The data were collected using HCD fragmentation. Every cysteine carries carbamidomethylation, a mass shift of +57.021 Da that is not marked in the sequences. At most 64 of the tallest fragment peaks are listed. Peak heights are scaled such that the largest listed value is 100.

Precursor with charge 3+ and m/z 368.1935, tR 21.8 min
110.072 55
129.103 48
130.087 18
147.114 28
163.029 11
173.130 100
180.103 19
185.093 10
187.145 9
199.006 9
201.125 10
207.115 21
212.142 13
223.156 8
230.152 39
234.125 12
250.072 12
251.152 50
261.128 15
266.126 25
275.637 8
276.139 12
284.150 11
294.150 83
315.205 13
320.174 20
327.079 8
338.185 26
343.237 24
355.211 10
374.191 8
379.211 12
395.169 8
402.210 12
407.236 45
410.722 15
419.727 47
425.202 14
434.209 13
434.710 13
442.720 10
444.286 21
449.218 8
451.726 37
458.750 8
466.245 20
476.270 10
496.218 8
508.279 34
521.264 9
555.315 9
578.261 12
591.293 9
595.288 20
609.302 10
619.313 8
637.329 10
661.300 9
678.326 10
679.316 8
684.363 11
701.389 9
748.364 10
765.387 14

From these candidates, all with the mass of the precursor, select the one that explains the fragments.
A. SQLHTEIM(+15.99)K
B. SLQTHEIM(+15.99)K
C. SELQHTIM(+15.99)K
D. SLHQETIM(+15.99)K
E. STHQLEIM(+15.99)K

D; SLHQETIM(+15.99)K. b and y ion matches: 6 for A, 6 for B, 5 for C, 11 for D and 4 for E.

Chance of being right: 0.99
Fragment ions: [(110.07, "H immonium"), (129.10, "y(1)-H2O"), (130.09, "y(1)-NH3"), (147.11, "y(1)"), (173.13, "a(2)"), (201.13, "b(2)"), (223.16, "int. LH-CO"), (230.15, "y(2)-CH4SO"), (251.15, "int. LH"), (261.13, "int. IM(+15.99)"), (266.13, "int. HQ"), (276.14, "y(2)-H2O"), (294.15, "y(2)"), (320.17, "b(3)-H2O"), (338.19, "b(3)"), (343.24, "y(3)-CH4SO"), (374.19, "y(6)-H2O²⁺"), (379.21, "int. LHQ"), (395.17, "int. HQE"), (407.24, "y(3)"), (419.73, "y(7)-CH4SO²⁺"), (442.72, "y(7)-H2O²⁺"), (444.29, "y(4)-CH4SO"), (449.22, "b(4)-NH3"), (451.73, "y(7)²⁺"), (466.25, "b(4)"), (496.22, "int. HQET"), (508.28, "y(4)"), (578.26, "b(5)-NH3"), (595.29, "b(5)"), (619.31, "y(5)-H2O"), (637.33, "y(5)"), (678.33, "b(6)-H2O"), (679.32, "b(6)-NH3"), (701.39, "y(6)-CH4SO"), (748.36, "y(6)-NH3"), (765.39, "y(6)")]